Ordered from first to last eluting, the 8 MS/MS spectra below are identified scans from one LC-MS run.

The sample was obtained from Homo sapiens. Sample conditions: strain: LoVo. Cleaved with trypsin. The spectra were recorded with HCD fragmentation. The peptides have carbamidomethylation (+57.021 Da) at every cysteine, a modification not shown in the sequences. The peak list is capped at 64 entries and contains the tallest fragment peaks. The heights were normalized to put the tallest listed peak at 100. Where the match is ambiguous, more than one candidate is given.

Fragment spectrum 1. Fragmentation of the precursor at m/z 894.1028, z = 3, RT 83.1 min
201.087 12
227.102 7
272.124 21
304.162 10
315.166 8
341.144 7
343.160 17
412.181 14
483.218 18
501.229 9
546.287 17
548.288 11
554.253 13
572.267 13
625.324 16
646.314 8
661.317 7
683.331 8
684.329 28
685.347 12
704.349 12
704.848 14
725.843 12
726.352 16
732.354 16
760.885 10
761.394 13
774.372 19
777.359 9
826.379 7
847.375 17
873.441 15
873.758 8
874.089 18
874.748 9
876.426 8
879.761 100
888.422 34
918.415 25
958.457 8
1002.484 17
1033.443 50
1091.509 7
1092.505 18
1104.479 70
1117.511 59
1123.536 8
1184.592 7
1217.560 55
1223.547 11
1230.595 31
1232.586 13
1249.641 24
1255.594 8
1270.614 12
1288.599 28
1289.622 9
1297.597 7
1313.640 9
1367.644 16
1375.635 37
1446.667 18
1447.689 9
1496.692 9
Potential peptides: {"(carb)-KGEKEQQEAIEHIDEVQNEIDR": "90%"}
Precursor mass error: +4.8 ppm
Order taken from the database: K1-I10, N18-R22
Fragment assignments:
1117.511  y9+
888.422  p-NH3+++
1230.595  y10+
684.329  y11++
774.372  y6+
1002.484  y8+
1367.644  y11+
873.441  y7+
725.843  b12++
1313.640  b11+
1496.692  y12+
315.166  int GEK
646.314  y5+
341.144  b3-NH3+
1184.592  b10+

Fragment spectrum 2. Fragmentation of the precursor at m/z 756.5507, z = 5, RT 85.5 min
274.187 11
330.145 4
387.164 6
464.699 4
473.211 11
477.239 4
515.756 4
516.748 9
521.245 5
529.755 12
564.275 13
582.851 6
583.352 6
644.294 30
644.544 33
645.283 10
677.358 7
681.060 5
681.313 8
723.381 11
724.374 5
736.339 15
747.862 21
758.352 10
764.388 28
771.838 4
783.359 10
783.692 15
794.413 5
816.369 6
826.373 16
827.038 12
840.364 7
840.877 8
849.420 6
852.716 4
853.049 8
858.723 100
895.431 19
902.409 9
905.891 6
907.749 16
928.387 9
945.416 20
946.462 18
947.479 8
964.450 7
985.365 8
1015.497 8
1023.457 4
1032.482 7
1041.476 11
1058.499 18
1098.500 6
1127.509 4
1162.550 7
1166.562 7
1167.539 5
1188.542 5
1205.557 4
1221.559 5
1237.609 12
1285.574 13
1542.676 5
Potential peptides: {"(carb)-KEKEEEELFPESERPEMLSEQEHMSISGSSAR": "90%"}
Precursor mass error: +1.9 ppm
Order taken from the database: K1-E6, S12-E22, G28-R32
Fragment assignments:
858.723  y23+++
764.388  y8+
945.416  b7+
895.431  y9+
1058.499  b8+
826.373  y22+++
907.749  y24+++
783.692  y21+++ isotope
564.275  y6+
529.755  b8++
473.211  b7++
1041.476  b8-NH3+
783.359  y21+++
516.748  y10++
928.387  b7-NH3+
1032.482  y10+
677.358  y7+
816.369  b6+
1542.676  b25-H2O++
1188.542  b9-NH3+
521.245  b8-NH3++
464.699  b7-NH3++
477.239  y5+
1205.557  b9+

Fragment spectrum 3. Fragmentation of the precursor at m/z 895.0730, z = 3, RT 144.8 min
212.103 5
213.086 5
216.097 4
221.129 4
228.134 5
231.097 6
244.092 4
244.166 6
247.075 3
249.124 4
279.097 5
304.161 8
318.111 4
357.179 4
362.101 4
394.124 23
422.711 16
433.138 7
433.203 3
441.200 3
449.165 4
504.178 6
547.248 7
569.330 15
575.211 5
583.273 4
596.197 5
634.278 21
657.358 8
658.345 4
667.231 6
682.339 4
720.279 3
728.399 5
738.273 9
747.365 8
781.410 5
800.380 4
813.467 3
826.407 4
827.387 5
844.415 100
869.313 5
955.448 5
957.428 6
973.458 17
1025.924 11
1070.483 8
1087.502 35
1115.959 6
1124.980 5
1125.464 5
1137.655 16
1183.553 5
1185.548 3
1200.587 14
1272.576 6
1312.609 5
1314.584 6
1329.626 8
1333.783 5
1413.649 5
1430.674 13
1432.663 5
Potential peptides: {"YDDMAAAMK(carb)NVTELNEPLSNEER": "99%"}
Precursor mass error: +2.6 ppm
Order taken from the database: Y1-D2, M4-A5, K9-V11, E22-R23
Fragment assignments:
844.415  y7+
1087.502  y9+
394.124  b3+
634.278  y5+
973.458  y8+
422.711  y7++
1200.587  y10+
1430.674  y12+
738.273  b7+
1329.626  y11+
1070.483  y9-NH3+
747.365  y6+
304.161  y2+
547.248  y4+
433.138  int DDMA
231.097  int TE
955.448  y8-H2O+
1312.609  y11-NH3+
1413.649  y12-NH3+
279.097  b2+
827.387  y7-NH3+
596.197  b5+
213.086  int TE-H2O
869.313  b8+
1183.553  y10-NH3+
228.134  int LN
357.179  int ELN
826.407  y7-H2O+
216.097  int NE-CO
362.101  int DDM
244.092  int NE
318.111  int DMA
247.075  int DM
433.203  y3+

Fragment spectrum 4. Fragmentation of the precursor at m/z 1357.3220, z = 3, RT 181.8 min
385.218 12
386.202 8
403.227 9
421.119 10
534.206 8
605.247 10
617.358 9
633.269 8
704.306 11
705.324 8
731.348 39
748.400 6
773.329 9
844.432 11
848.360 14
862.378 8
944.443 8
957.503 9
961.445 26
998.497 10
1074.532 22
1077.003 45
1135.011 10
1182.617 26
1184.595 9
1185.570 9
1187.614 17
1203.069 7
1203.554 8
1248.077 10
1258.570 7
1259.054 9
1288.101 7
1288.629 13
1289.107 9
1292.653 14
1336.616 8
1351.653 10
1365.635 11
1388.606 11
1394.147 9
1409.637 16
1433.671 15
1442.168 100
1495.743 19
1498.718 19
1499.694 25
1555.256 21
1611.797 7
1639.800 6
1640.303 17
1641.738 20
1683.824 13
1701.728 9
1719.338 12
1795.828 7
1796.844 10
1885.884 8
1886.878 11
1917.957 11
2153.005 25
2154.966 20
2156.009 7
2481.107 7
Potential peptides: {"VMECLASGILLPGGPGLHDPCERDPTDALSYMTIQQK": "90%"}
Precursor mass error: +0.6 ppm
Order taken from the database: V1-L5, P12-P15, G16-D19, P20-D24, T26-D27, A28-L29, S30-Y31, T33-I34, Q35-K37
Fragment assignments:
1442.168  y26++
1077.003  y18++
961.445  b9+
1182.617  y10+
2153.005  y18+
1074.532  b10+
1555.256  y28++
1495.743  b15+
1498.718  y27++
1187.614  b11+
1640.303  y30++
1433.671  y26-NH3++
848.360  b8+
1683.824  y31++
1719.338  y32++
385.218  y3-H2O+
1917.957  b19+
704.306  b6+
1351.653  p-NH3+++
998.497  y8+
421.119  int MEC
617.358  y5+
403.227  y3+
773.329  b7-H2O+
1336.616  b25++
386.202  y3-NH3+
534.206  int MECL
633.269  b5+
1288.101  b24++
1611.797  y29++
748.400  y6+

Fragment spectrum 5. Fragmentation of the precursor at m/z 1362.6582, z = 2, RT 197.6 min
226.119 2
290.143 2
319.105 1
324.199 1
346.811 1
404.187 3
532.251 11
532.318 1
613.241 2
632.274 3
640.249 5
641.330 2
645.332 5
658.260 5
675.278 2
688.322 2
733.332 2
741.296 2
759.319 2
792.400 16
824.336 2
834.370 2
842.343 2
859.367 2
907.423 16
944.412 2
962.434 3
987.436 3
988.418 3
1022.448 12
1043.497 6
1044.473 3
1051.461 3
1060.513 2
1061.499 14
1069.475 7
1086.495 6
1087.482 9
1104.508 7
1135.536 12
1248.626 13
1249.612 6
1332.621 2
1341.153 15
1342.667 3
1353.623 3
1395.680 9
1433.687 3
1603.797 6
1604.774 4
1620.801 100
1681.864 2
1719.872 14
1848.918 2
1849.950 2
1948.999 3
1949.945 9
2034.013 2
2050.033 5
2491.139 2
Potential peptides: {"(carb)-GATGCGKTTQVPQFILDDFIQNDR": "99%"}
Precursor mass error: +1.7 ppm
Order taken from the database: G1-K7, T9-Q10, P12-Q13, D23-R24
Fragment assignments:
1620.801  y13+
792.400  y6+
907.423  y7+
1719.872  y14+
1248.626  y10+
1135.536  y9+
1022.448  y8+
532.251  y4+
1087.482  b11-NH3+
1395.680  y11+
1104.508  b11+
1603.797  y13-NH3+
1086.495  b11-H2O+
645.332  y5+
658.260  b7-NH3+
2050.033  y17+
404.187  y3+
1948.999  y16+
988.418  b10-NH3+
987.436  b10-H2O+
675.278  b7+
226.119  int PQ
859.367  b9-H2O+
759.319  b8-NH3+
290.143  y2+
319.105  int TGC

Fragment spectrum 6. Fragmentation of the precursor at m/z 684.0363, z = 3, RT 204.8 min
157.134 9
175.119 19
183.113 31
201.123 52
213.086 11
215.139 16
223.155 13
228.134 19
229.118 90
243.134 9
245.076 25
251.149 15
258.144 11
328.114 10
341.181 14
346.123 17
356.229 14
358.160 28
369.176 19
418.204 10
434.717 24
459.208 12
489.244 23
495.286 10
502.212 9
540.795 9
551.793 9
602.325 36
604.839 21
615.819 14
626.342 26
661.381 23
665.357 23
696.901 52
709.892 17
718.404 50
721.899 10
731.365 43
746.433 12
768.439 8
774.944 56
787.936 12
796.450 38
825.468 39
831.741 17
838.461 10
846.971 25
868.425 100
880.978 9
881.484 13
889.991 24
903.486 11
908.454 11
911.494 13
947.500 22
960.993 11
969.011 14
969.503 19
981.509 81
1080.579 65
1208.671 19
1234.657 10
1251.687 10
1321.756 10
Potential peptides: {"(carb)-LDETGVALKVIHELANER": "99%"}
Precursor mass error: +0.8 ppm
Order taken from the database: N16-E17
Fragment assignments:
868.425  y7+
981.509  y8+
1080.579  y9+
774.944  y14++
696.901  y12++
731.365  y6+
825.468  y15++
602.325  y5+
245.076  int DE
434.717  y7++
889.991  y16++
661.381  y11++
489.244  y4+
947.500  y17++
604.839  y10++
1208.671  y10+
175.119  y1+
228.134  int GVA
346.123  int DET
215.139  int EL-CO
251.149  int IH
881.484  y16-NH3++
223.155  int IH-CO
746.433  y13++
258.144  int TGV
328.114  int DET-H2O
1321.756  y11+
418.204  y3+
540.795  y9++
880.978  y16-H2O++
243.134  int EL
502.212  b4+

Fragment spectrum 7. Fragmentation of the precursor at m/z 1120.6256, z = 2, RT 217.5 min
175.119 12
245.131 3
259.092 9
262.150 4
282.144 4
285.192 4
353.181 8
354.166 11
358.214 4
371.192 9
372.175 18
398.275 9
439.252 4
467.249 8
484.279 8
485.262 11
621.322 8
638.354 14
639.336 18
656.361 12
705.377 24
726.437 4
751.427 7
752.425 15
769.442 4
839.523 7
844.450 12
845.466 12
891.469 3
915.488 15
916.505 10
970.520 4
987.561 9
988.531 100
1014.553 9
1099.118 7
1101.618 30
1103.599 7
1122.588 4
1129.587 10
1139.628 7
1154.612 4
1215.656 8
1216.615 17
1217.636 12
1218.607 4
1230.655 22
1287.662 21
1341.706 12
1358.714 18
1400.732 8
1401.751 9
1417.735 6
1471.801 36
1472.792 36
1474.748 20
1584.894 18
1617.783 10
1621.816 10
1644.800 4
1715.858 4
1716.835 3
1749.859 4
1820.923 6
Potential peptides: {"EELLK(carb)ILQELPSVSQETLK": "99%"}
Precursor mass error: +2.5 ppm
Order taken from the database: S12-V13, S14-K19
Fragment assignments:
988.531  y9+
1472.792  y13+ isotope
1471.801  y13+
1101.618  y10+
705.377  y6+
1230.655  y11+
372.175  b3+
1358.714  y12+
1584.894  y14+
639.336  b5-NH3+
752.425  b6-NH3+
638.354  b5-H2O+
656.361  b5+
354.166  b3-H2O+
485.262  b4+
259.092  b2+
371.192  int LQE
398.275  int LLK(carb)
467.249  b4-H2O+
484.279  int ILQE
353.181  int LQE-H2O
751.427  b6-H2O+
1139.628  b9+
285.192  int LK(carb)
769.442  b6+
970.520  y9-H2O+
891.469  y8+

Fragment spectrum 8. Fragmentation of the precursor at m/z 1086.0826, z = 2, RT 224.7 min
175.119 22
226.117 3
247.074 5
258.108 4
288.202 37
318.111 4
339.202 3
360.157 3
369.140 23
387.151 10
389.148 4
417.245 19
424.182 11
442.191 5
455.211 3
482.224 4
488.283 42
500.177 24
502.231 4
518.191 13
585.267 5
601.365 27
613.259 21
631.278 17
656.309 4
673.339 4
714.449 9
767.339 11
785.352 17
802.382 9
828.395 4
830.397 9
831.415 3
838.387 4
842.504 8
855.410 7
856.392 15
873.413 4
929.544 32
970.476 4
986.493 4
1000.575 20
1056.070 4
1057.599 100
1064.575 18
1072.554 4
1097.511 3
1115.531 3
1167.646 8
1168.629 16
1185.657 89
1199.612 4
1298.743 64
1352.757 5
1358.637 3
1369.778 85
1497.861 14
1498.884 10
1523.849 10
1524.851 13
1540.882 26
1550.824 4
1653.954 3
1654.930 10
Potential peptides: {"EAADMLK(carb)ALQGASQIIAEIR": "99%"}
Precursor mass error: +4.2 ppm
Order taken from the database: E1-D4
Fragment assignments:
1057.599  y10+
1185.657  y11+
1369.778  y13+
1298.743  y12+
488.283  y4+
288.202  y2+
929.544  y8+
601.365  y5+
1540.882  y14+
500.177  b5-H2O+
369.140  b4-H2O+
175.119  y1+
613.259  b6-H2O+
1000.575  y9+
417.245  y3+
785.352  b7-NH3+
631.278  b6+
1168.629  y11-NH3+
856.392  b8-NH3+
518.191  b5+
1524.851  y14-NH3+ isotope
387.151  b4+
1523.849  y14-NH3+
714.449  y6+
802.382  b7+
1167.646  y11-H2O+
842.504  y7+
855.410  b8-H2O+
1352.757  y13-NH3+
247.074  int DM
318.111  int ADM
986.493  b9+
873.413  b8+
389.148  int AADM
258.108  int AAD
360.157  int DML
1653.954  y15+